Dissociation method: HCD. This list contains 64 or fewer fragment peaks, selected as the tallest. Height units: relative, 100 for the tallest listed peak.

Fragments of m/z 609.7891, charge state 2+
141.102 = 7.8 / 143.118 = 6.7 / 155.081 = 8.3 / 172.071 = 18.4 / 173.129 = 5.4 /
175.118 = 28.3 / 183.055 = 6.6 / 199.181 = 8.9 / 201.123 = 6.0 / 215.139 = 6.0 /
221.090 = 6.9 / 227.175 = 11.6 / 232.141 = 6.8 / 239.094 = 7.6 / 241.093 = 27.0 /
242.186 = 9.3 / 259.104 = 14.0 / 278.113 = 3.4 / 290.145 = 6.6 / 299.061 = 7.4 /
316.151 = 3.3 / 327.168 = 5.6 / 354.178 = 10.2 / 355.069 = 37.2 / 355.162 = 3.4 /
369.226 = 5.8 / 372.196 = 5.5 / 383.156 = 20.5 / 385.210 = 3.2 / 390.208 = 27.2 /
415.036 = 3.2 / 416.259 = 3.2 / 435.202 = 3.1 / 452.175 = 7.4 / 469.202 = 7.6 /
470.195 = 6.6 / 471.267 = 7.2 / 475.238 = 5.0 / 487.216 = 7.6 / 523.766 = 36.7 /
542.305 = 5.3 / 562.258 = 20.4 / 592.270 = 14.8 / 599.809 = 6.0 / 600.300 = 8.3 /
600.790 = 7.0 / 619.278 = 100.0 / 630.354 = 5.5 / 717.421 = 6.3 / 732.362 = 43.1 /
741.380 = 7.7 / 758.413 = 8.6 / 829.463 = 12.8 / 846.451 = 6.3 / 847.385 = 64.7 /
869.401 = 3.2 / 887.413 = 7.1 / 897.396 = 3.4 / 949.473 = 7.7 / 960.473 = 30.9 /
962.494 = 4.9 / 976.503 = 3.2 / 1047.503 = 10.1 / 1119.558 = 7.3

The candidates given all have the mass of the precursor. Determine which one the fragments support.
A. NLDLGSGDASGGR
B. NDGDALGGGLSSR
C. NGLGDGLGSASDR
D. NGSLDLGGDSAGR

D = NGSLDLGGDSAGR. Matched ions (b and y): 5 for A, 1 for B, 5 for C and 13 for D.

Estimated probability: 0.99
Peak identities:
175.118 → y1
232.141 → y2
390.208 → y4
562.258 → y6
619.278 → y7
732.362 → y8
847.385 → y9
960.473 → y10
1047.503 → y11
172.071 → b2
259.104 → b3
487.216 → b5
600.300 → b6
372.196 → y4-H2O
241.093 → b3-H2O
354.178 → b4-H2O
355.162 → b4-NH3
469.202 → b5-H2O
600.790 → precursor-H2O++
173.129 → internal-SL-CO
201.123 → internal-SL
316.151 → internal-SLD